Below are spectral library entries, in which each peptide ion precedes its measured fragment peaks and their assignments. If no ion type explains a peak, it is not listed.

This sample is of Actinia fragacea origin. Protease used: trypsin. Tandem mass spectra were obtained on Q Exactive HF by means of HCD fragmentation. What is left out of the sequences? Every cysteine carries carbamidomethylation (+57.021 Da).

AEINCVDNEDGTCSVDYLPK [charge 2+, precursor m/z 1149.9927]
129.102 9 <y1-18>
133.042 4 <immonium C(cam)>
136.075 4 <immonium Y>
147.112 11 <y1>
173.091 6 <a2>
201.086 28 <b2>
226.154 12 <y2-18>
228.133 10 <int(IN)>
232.110 4 <int(CV-28)>
244.164 100 <y2>
260.105 4 <int(CV)>
275.079 15 <int(NC)>
314.169 12 <b3>
357.247 24 <y3>
374.147 7 <int(NCV)>
375.131 4 <int(CVD)>
388.162 9 <int(INC)>
428.211 12 <b4>
462.162 3 <int(CSVD)>
489.173 7 <int(NCVD)>
520.310 22 <y4>
571.216 3 <b5-17>
588.240 14 <b5>
635.336 26 <y5>
670.282 3 <b6-17>
687.307 4 <b6>
734.403 5 <y6>
802.333 4 <b7>
821.435 12 <y7>
981.468 14 <y8>
1028.392 4 <b9-17>
1045.417 4 <b9>
1082.508 6 <y9>
1139.535 23 <y10>
1254.560 25 <y11>
1365.589 3 <y12-18>
1383.604 12 <y12>
1497.647 13 <y13>
1595.646 6 <y14-17>
1612.671 32 <y14>
1711.737 12 <y15>
1871.761 4 <y16>
Probability correct: 99%

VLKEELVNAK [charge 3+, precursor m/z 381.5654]
102.055 6 <immonium E>
129.103 100 <y1-18>
130.087 13 <y1-17>
147.113 28 <y1>
185.165 22 <a2>
201.124 4 <y2-17>
213.160 5 <b2>
218.150 12 <y2>
315.166 8 <y3-17>
332.193 24 <y3>
371.228 6 <int(LKE)>
372.177 5 <int(EEL)>
431.261 19 <y4>
457.253 8 <y8-17^2>
465.766 20 <y8^2>
500.272 5 <int(LKEE)>
522.308 8 <y9^2>
544.346 8 <y5>
599.340 6 <b5>
673.388 13 <y6>
712.422 3 <b6>
784.419 7 <y7-18>
802.429 37 <y7>
930.526 3 <y8>
Probability correct: 99%

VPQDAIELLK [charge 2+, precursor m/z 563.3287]
101.071 9 <immonium Q>
102.055 8 <immonium E>
129.102 23 <y1-18>
130.086 17 <y1-17>
147.112 35 <y1>
169.133 12 <a2>
185.128 6 <int(AI)>
197.128 12 <b2>
198.122 8 <int(PQ-28)>
215.138 5 <int(IE-28)>
216.097 9 <int(QD-28)>
226.118 26 <int(PQ)>
243.133 5 <int(IE)>
244.092 15 <int(QD)>
260.196 10 <y2>
341.144 13 <int(PQD)>
373.279 11 <y3>
412.180 10 <int(PQDA)>
429.194 6 <int(DAIE)>
456.261 6 <y8-18^2>
502.321 9 <y4>
505.278 20 <y9-17^2>
513.792 100 <y9^2>
525.263 7 <int(PQDAI)>
615.403 6 <y5>
654.306 14 <int(PQDAIE)>
686.439 9 <y6>
801.467 40 <y7>
912.500 14 <y8-17>
929.525 28 <y8>
1026.577 9 <y9>
Probability correct: 99%